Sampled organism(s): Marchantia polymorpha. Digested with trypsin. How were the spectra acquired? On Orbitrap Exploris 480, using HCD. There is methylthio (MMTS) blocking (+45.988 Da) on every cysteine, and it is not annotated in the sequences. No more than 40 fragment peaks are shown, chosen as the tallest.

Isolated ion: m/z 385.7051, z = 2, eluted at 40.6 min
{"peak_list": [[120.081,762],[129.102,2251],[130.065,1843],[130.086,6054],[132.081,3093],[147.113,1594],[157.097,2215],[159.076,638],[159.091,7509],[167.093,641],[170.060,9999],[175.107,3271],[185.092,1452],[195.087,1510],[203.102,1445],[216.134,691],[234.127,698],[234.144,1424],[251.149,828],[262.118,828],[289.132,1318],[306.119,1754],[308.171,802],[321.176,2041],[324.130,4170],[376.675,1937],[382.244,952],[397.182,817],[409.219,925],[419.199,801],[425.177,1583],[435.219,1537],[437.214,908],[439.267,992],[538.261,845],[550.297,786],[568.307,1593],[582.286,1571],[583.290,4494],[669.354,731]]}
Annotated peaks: y3 382.244; y4 439.267; y5 568.307; y6 669.354; b2 203.102; y5-H2O 550.297; b2-H2O 185.092; a2 175.107
Proposed peptides:
1. TTEGHLL | 0.80
Neutral mass: 769.396 Da